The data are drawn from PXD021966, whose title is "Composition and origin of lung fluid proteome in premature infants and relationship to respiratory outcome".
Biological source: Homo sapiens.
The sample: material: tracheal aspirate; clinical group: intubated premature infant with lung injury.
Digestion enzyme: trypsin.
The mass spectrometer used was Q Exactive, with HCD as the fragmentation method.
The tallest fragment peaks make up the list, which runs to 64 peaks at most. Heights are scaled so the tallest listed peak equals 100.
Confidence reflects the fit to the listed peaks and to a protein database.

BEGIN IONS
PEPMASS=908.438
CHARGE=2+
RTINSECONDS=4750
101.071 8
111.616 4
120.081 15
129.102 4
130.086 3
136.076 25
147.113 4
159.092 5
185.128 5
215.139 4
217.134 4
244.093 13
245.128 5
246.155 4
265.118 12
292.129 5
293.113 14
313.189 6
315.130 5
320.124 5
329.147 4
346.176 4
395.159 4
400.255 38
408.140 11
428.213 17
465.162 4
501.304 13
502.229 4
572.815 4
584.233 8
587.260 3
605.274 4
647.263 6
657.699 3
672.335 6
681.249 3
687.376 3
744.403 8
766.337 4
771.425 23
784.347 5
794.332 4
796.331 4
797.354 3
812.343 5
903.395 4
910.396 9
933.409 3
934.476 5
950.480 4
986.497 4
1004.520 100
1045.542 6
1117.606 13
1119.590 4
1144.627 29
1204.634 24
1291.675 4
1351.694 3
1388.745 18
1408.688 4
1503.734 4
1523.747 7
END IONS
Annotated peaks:
* 120.08 = immonium F
* 129.10 = y1-H2O
* 130.09 = y1-NH3
* 136.08 = immonium Y
* 147.11 = y1
* 159.09 = immonium W
* 265.12 = a2
* 292.13 = GFS internal
* 293.11 = b2
* 320.12 = DGF internal
* 400.26 = y4
* 408.14 = b3
* 465.16 = b4
* 501.30 = y5
* 605.27 = PYGWT internal
* 681.25 = b6-H2O
* 687.38 = y6
* 744.40 = y7
* 784.35 = a7
* 794.33 = b7-H2O
* 812.34 = b7
* 1004.52 = y9
* 1117.61 = y10
* 1204.63 = y11
* 1351.69 = y12
* 1523.75 = y14
Likeliest peptide: YEDGFSLPYGWTPGVK 99%
Monoisotopic mass: 1814.8516 Da
Cleavages seen: 11 of 15
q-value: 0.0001
Neutral mass: 1814.861 Da
Peptide ends: one end was not made by the enzyme
Order not fixed by the main ion series: Y1-E2, P8-Y9, P13-V15